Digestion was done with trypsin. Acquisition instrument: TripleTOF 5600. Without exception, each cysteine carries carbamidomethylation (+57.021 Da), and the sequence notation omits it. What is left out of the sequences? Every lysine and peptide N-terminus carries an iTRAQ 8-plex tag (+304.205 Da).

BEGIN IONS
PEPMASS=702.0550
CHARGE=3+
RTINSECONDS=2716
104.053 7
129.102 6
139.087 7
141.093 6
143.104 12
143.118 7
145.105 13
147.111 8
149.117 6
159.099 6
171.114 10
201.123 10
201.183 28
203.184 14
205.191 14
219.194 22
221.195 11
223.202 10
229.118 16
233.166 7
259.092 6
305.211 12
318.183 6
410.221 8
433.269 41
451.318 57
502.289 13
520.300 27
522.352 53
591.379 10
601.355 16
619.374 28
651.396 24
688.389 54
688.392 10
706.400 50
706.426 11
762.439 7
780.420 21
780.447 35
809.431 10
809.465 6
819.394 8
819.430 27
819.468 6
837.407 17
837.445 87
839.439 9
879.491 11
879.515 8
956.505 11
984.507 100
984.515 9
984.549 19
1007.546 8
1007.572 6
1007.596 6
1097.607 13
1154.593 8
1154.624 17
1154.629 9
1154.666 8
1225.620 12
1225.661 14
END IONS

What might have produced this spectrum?
QSVSMFLGAVEEAK 0.99

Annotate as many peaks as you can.
  451.32 y1
  522.35 y2
  651.40 y3
  780.45 y4
  879.52 y5
  1007.57 y7
  433.27 b1
  520.30 b2
  619.37 b3
  706.40 b4
  837.45 b5
  984.52 b6
  1097.61 b7
  1154.62 b8
  1225.66 b9
  762.44 y4-H2O
  502.29 b2-H2O
  601.36 b3-H2O
  688.39 b4-H2O
  819.43 b5-H2O
  591.38 a3
  143.12 internal LG-CO
  171.11 internal LG
  201.12 internal VE-CO
  229.12 internal VE
  259.09 internal EE
  318.18 internal FLG
  104.05 immonium M
  305.21 intact tag